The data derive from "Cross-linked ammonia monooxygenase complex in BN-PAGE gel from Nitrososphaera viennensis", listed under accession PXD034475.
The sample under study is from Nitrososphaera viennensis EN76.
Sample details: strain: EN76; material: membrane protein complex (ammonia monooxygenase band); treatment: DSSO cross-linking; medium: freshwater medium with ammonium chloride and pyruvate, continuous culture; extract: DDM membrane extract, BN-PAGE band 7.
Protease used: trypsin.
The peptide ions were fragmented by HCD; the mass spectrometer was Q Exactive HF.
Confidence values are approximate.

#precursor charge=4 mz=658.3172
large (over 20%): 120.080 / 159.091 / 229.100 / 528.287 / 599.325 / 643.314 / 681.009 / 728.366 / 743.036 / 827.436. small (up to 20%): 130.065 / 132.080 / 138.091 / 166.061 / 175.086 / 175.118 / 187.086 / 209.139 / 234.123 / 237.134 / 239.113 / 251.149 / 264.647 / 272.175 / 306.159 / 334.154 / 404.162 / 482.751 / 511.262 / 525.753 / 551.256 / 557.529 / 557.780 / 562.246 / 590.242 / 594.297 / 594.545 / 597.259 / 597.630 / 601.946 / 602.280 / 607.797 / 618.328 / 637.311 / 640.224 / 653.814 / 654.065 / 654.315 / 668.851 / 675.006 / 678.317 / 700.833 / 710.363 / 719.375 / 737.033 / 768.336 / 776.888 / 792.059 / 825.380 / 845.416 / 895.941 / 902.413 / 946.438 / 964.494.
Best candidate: C(+39.99)LFWLHTHDTTGTIHVEAPQQR, probability 70% or something else, probability 30%
Peak identities: [(120.08, "immonium F"), (159.09, "immonium W"), (728.37, "y6"), (827.44, "y7"), (599.33, "y5"), (528.29, "y4"), (229.10, "a2"), (743.04, "y19^3+"), (681.01, "y18^3+"), (643.31, "y17^3+"), (482.75, "y8^2+"), (964.49, "y8"), (590.24, "b4"), (768.34, "b13-H2O^2+"), (776.89, "y14^2+"), (895.94, "y16^2+"), (654.07, "prec-NH3^4+"), (251.15, "internal LH"), (594.55, "y20^4+ M+1"), (845.42, "y15^2+"), (239.11, "internal HT"), (668.85, "y12^2+"), (175.12, "y1"), (602.28, "b15^3+ M+1"), (719.38, "y13^2+"), (792.06, "y20^3+"), (594.30, "y20^4+"), (597.63, "y16^3+"), (404.16, "b3"), (601.95, "b15^3+"), (654.32, "prec-NH3^4+ M+1"), (597.26, "b9^2+"), (557.53, "y19^4+"), (511.26, "y4-NH3"), (334.15, "internal FW"), (653.81, "prec-H2O^4+"), (618.33, "y11^2+"), (237.13, "internal HV"), (209.14, "internal HV-CO"), (562.25, "a4"), (306.16, "internal FW-CO"), (557.78, "y19^4+ M+1"), (264.65, "y4^2+"), (902.41, "b15^2+"), (710.36, "y6-H2O")]